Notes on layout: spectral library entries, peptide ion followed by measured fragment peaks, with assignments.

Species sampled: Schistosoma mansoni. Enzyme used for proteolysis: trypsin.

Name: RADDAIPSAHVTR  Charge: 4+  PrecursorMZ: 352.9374
{102.06, 15}
{110.07, 217} [immonium H]
{112.09, 16} [immonium R-NH3]
{129.10, 117}
{130.09, 70}
{131.08, 15}
{136.08, 106}
{147.11, 121}
{157.06, 51}
{157.10, 63} [internal-PS-CO]
{157.13, 18}
{167.08, 46} [internal-PS-H2O]
{173.13, 67} [internal-VT-CO]
{175.07, 16}
{175.12, 138} [y1]
{183.11, 32} [internal-VT-H2O]
{183.12, 14}
{185.09, 42} [internal-PS]
{187.14, 40}
{198.23, 37}
{201.12, 17} [internal-VT]
{203.07, 16}
{209.10, 37} [internal-AH]
{211.11, 24}
{215.14, 17}
{237.13, 27} [internal-HV]
{238.12, 20} [internal-PSA-H2O]
{244.17, 18}
{253.12, 15}
{256.13, 14} [internal-PSA]
{258.15, 46}
{276.15, 40}
{276.17, 36} [y2]
{278.12, 41} [internal-SAH-H2O]
{296.14, 61} [internal-SAH]
{308.17, 17} [internal-AHV]
{343.17, 66} [b3]
{358.17, 15}
{375.20, 13} [y7-H2O++]
{375.23, 158} [y3]
{384.21, 18} [y7++]
{386.22, 58}
{389.24, 98}
{395.20, 22} [internal-SAHV]
{404.40, 16}
{440.19, 15} [b4-H2O]
{441.17, 49} [b4-NH3]
{458.20, 999} [b4]
{492.26, 146}
{495.27, 20} [y4-NH3]
{501.24, 44} [a5]
{502.32, 19}
{503.33, 48}
{512.29, 198} [y4]
{529.24, 767} [b5]
{571.29, 26}
{583.33, 172} [y5]
{590.36, 49}
{593.31, 108} [internal-PSAHVT]
{600.34, 15}
{652.35, 19} [y6-H2O]
{670.36, 530} [y6]
{680.35, 19}
{883.67, 15}
Confidence: near certain

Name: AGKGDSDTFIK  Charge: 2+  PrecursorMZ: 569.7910
{84.08, 461} [immonium K-NH3]
{86.10, 260} [immonium L/I]
{101.07, 27} [a2]
{101.11, 22} [immonium K]
{112.64, 12}
{120.08, 206} [immonium F]
{129.07, 37} [b2]
{129.10, 999} [y1-H2O]
{130.09, 170} [y1-NH3]
{141.10, 19}
{147.11, 278} [y1]
{147.13, 15}
{169.10, 14}
{175.12, 29}
{186.12, 243} [internal-GK]
{198.74, 57}
{214.12, 131}
{226.16, 35}
{244.17, 326}
{249.12, 52} [internal-TF]
{257.16, 16} [b3]
{260.20, 130} [y2]
{271.14, 19}
{296.17, 19} [b4-H2O]
{304.11, 12} [internal-SDT]
{314.18, 23} [b4]
{327.20, 20}
{357.25, 27}
{358.17, 15} [internal-GKGD]
{407.27, 48} [y3]
{429.21, 21} [b5]
{433.17, 16}
{461.82, 12}
{476.16, 26}
{497.25, 12} [y9-NH3++]
{505.76, 48} [y9++]
{508.31, 157} [y4]
{516.24, 15} [b6]
{534.27, 20} [y10++]
{537.29, 12}
{546.06, 12}
{547.93, 12}
{561.89, 12}
{577.22, 14}
{595.24, 19}
{604.26, 20}
{605.22, 82}
{623.23, 67}
{629.34, 58}
{631.27, 59} [b7]
{710.37, 111} [y6]
{714.31, 69} [b8-H2O]
{718.31, 24}
{732.32, 121} [b8]
{736.31, 16}
{741.39, 18}
{751.33, 27}
{763.19, 14}
{825.40, 89} [y7]
{829.09, 16}
{861.37, 50} [b9-H2O]
{864.41, 29} [y8-H2O]
{879.38, 108} [b9]
{882.42, 728} [y8]
Confidence: near certain